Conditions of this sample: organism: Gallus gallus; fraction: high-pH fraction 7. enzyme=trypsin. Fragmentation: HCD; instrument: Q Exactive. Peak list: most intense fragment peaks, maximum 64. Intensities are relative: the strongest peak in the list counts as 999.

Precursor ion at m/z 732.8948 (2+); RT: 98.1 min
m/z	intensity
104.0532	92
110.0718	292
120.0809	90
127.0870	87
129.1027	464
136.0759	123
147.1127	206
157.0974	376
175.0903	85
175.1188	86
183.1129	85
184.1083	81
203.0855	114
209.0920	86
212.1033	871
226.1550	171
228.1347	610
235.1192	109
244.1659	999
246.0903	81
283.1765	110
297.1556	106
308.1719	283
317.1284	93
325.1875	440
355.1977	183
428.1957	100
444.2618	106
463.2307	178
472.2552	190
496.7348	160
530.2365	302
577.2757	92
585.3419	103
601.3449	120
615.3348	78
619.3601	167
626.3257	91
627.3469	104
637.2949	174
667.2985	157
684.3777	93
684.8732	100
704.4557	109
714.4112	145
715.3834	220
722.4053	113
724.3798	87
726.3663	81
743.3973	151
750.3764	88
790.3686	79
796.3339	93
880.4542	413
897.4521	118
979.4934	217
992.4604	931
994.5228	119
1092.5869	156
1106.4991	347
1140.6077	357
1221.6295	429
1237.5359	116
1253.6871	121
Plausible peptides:
1. PNIFLHQEIEPK, probability 99%
Chemical formula: C68H105N17O19 | Monoisotopic mass: 1463.7773 Da | Precursor error: -1.5 ppm | Matched intensity: 56% | From protein: SWI/SNF related BAF chromatin remodeling complex subunit C2 (SMARCC2, A0A8V1A2V3) | Residues: 140-151 | Species: Gallus gallus | Observed mass: 1463.775 Da
Assignments:
110.0718	immonium H
120.0809	immonium F
129.1027	y1-H2O
147.1127	y1
184.1083	a2
212.1033	b2
226.1550	y2-H2O
228.1347	int(NI)
244.1659	y2
325.1875	b3
355.1977	y3-H2O
444.2618	a4
472.2552	b4
585.3419	b5
615.3348	y5
627.3469	y10^2+
684.3777	y11^2+
684.8732	y11^2+ M+1
722.4053	b6
724.3798	prec-NH3^2+
726.3663	y6-NH3
743.3973	y6
880.4542	y7
979.4934	b8
1092.5869	b9
1140.6077	y9
1221.6295	b10
1253.6871	y10